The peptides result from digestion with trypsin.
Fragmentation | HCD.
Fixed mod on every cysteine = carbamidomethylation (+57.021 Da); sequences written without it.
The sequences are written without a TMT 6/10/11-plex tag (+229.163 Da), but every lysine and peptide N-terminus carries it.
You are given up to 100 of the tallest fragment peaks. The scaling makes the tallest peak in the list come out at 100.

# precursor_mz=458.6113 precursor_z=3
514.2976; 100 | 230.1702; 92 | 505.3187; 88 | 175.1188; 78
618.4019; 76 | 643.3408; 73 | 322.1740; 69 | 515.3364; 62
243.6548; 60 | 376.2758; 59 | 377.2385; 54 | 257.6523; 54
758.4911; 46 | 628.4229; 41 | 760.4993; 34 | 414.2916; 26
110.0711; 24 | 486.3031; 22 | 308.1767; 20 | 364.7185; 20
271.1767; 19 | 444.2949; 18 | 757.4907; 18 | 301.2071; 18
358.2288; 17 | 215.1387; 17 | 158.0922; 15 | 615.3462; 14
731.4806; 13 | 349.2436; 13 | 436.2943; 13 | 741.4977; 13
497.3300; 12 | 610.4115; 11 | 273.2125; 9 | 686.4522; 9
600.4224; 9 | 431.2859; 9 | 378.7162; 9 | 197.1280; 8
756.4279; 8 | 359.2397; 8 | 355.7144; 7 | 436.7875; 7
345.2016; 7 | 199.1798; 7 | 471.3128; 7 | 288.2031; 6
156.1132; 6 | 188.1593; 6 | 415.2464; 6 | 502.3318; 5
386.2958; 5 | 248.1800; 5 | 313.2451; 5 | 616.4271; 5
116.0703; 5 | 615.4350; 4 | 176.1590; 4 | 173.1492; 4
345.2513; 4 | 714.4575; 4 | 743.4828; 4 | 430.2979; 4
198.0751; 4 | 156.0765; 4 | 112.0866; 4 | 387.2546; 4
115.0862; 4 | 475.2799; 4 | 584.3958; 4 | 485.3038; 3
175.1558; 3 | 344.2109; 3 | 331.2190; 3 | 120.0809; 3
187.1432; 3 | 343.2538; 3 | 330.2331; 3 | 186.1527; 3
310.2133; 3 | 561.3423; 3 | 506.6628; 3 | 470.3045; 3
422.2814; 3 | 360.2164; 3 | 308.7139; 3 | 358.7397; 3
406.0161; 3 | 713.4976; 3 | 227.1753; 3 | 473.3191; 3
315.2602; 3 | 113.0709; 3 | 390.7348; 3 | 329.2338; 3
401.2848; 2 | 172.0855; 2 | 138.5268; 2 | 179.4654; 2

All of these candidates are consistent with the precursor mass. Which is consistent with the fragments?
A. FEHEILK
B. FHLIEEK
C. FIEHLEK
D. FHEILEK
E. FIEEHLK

D (FHEILEK). b and y ions with a match: 5 for A, 5 for B, 6 for C, 11 for D and 2 for E.

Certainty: 0.95
Matched peaks: {"110.0711": "immonium H", "120.0809": "immonium F", "199.1798": "internal IL-CO", "227.1753": "internal IL", "230.1702": "cleaved tag", "257.6523": "b2 2+", "322.1740": "b3 2+", "349.2436": "a1", "376.2758": "y1", "377.2385": "b1", "378.7162": "b4 2+", "486.3031": "a2", "505.3187": "y2", "514.2976": "b2", "615.3462": "a3", "618.4019": "y3", "643.3408": "b3", "714.4575": "y4-NH3", "731.4806": "y4", "756.4279": "b4"}